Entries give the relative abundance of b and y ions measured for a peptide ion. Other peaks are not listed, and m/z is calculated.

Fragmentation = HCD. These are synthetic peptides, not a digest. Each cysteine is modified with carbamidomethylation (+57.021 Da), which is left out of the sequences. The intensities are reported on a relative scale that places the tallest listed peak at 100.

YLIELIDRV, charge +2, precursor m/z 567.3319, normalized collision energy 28
274.187 7 y2
277.155 69 b2
389.214 10 y3
390.239 8 b3
429.258 9 y7²⁺
502.298 26 y4
508.792 1 b8²⁺
519.281 9 b4
615.382 44 y5
632.365 3 b5
744.425 70 y6
857.509 100 y7
970.593 9 y8

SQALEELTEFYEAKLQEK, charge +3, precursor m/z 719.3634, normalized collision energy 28
147.113 5 y1
216.098 96 b2
276.155 5 y2
287.135 60 b3
400.219 6 b4
404.214 5 y3
504.772 2 y8²⁺
517.298 10 y4
529.262 3 b5
642.827 5 y10²⁺
645.393 6 y5
658.304 1 b6
693.351 16 y11²⁺
716.430 9 y6
749.893 19 y12²⁺
814.414 29 y13²⁺
845.473 11 y7
878.936 58 y14²⁺
935.478 50 y15²⁺
970.996 100 y16²⁺
1008.536 17 y8
1155.604 18 y9
1284.647 8 y10
1385.695 10 y11
1498.779 2 y12

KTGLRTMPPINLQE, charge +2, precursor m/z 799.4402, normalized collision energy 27
276.119 33 y2
389.203 14 y3
443.252 10 b8²⁺
491.779 10 b9²⁺
548.321 19 b10²⁺
605.342 100 b11²⁺
661.884 90 b12²⁺
713.383 10 y6
725.914 95 b13²⁺
788.445 67 b7
810.436 57 y7
885.497 14 b8
1095.634 52 b10
1209.677 33 b11
1322.761 24 b12

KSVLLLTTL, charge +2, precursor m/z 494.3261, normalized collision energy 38
132.102 72 y1
216.134 7 b2
233.150 100 y2
315.203 13 b3
334.197 6 y3
428.287 42 b4
541.371 100 b5
654.455 29 b6
755.503 8 b7
856.550 3 b8

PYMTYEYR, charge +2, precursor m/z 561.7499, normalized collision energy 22
175.119 2 y1
261.123 58 b2
338.182 13 y2
392.164 14 b3
467.225 5 y3
493.212 6 b4
513.224 3 y7²⁺
630.288 15 y4
656.275 2 b5
731.336 38 y5
785.317 4 b6
862.376 100 y6
1025.440 35 y7

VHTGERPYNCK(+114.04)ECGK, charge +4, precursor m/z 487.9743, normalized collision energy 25
147.113 6 y1
204.134 21 y2
237.135 75 b2
338.182 9 b3
340.677 5 b6²⁺
364.165 46 y3
368.176 6 y5²⁺
448.192 22 y6²⁺
470.735 9 b8²⁺
486.230 25 b11³⁺
493.208 96 y4
505.213 2 y7²⁺
518.898 3 y11³⁺
524.246 2 b5
527.757 33 b9²⁺
529.244 15 b12³⁺
537.905 11 y12³⁺
571.587 100 y13³⁺
582.588 8 b13³⁺
601.595 7 b14³⁺
607.772 22 b10²⁺
617.274 59 y14³⁺
635.271 8 y9²⁺
713.322 2 y10²⁺
728.841 2 b11²⁺
735.345 14 y5
777.843 5 y11²⁺
806.354 8 y12²⁺
856.878 2 y13²⁺
895.376 4 y6

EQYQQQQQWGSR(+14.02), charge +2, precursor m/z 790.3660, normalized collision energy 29
189.135 8 y1
258.108 61 b2
276.167 19 y2
333.188 84 y3
421.172 15 b3
519.267 75 y4
647.326 53 y5
661.815 23 y10²⁺
677.289 6 b5
775.385 73 y6
805.348 6 b6
903.443 91 y7
1031.502 100 y8
1159.560 61 y9
1322.624 58 y10

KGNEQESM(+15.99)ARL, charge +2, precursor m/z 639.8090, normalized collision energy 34
132.102 44 y1
186.124 47 b2
288.203 31 y2
300.167 28 b3
359.240 44 y3
429.209 33 b4
506.276 14 y4
557.268 17 b5
574.262 53 b10²⁺
575.761 14 y10²⁺
593.308 100 y5
686.310 31 b6
722.350 81 y6
850.409 92 y7
979.451 31 y8
1093.494 31 y9
1150.516 94 y10

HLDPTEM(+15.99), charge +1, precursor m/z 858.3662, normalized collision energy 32
166.053 10 y1
251.150 57 b2
295.096 17 y2
366.177 100 b3
493.196 79 y4
608.223 26 y5
693.320 20 b6

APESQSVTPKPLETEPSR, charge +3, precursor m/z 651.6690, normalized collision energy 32
169.097 27 b2
175.119 4 y1
298.140 14 b3
359.204 22 y3
385.172 5 b4
416.214 1 y7²⁺
464.740 38 y8²⁺
488.246 4 y4
513.230 9 b5
528.788 8 y9²⁺
577.314 23 y10²⁺
589.294 20 y5
600.262 4 b6
627.838 26 y11²⁺
677.372 9 y12²⁺
699.331 4 b7
718.337 29 y6
720.888 39 y13²⁺
784.918 17 y14²⁺
800.378 7 b8
828.434 72 y15²⁺
831.421 17 y7
892.955 64 y16²⁺
928.473 100 y8
941.481 14 y17²⁺
1025.526 2 b10
1056.568 3 y9
1153.621 30 y10
1254.669 10 y11

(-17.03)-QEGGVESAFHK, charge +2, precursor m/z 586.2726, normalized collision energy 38
147.113 20 y1
241.082 49 b2
284.172 100 y2
295.158 1 y5²⁺
298.103 81 b3
355.125 96 b4
359.680 2 y6²⁺
409.214 4 y7²⁺
431.240 28 y3
437.725 3 y8²⁺
454.193 21 b5
466.235 4 y9²⁺
502.277 18 y4
583.236 5 b6
589.309 60 y5
670.268 1 b7
718.352 68 y6
817.420 8 y7
874.442 3 y8
931.463 5 y9

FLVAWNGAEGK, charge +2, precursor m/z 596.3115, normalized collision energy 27
147.113 1 y1
204.134 6 y2
261.160 99 b2
333.177 5 y3
360.228 23 b3
381.182 4 y7²⁺
404.214 2 y4
416.701 1 y8²⁺
431.265 8 b4
461.235 10 y5
466.235 10 y9²⁺
522.777 2 y10²⁺
575.278 22 y6
617.345 2 b5
761.358 54 y7
832.395 92 y8
931.463 100 y9
1044.547 6 y10

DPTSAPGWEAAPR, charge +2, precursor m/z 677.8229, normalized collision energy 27
213.087 5 b2
272.172 4 y2
314.135 9 b3
343.209 2 y3
401.167 5 b4
414.246 3 y4
442.225 13 y8²⁺
472.204 16 b5
477.743 3 y9²⁺
543.289 4 y5
620.309 3 y12²⁺
729.368 2 y6
786.389 5 y7
883.442 100 y8
954.479 14 y9
1041.511 13 y10
1142.559 5 y11